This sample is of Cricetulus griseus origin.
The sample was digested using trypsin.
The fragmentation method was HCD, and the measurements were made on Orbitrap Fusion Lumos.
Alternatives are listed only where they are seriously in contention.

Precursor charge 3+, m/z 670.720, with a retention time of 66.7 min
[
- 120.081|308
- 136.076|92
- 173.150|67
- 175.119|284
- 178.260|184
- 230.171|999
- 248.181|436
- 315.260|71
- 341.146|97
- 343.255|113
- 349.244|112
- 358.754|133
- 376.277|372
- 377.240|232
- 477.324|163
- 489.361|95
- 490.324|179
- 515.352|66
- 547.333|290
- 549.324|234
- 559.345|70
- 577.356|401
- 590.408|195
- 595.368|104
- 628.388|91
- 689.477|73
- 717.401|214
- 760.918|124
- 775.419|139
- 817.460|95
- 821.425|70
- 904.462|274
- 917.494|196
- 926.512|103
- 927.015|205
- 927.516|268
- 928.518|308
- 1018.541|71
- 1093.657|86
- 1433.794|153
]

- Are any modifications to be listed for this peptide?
  Yes, it bears a TMT 6/10/11-plex tag on the N-terminus and a TMT 6/10/11-plex tag on K12.

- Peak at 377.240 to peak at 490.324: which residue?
  Subtraction gives 113.084, which matches the residue mass of leucine or isoleucine (L/I) (113.084).

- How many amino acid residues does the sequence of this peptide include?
  Length: 13 residues.

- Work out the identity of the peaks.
  175.12 = y1 +R | 358.75 = y4^2 +ALK[TMT6plex] | 1093.66 = y7 +TFE | 547.33 = y7^2 | 1433.79 = y10 +PQD | 717.40 = y10^2 | 760.92 = y11^2 +S | 817.46 = y12^2 +L | 377.24 = b1 +[TMT6plex]-F | 490.32 = b2 +L | 577.36 = b3 +S | 917.49 = b6 +PQD | 1018.54 = b7 +T | 515.35 = y2-17 | 559.35 = b3-18 | 349.24 = a1 | 341.15 = internal PQD | 120.08 = immonium F | 230.17 = tag ion

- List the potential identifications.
  [TMT6plex]-FLSPQDTFEALK[TMT6plex]R - almost certain
Likely also present: [TMT6plex]-TFAPEEISAM[Oxidation]VLTK[TMT6plex]/3 at m/z 671.05, with 376.28 = y1 | 477.32 = y2 | 549.32 = b3 | 590.41 = y3 | 689.48 = y4 | 775.42 = b5 | 904.46 = b6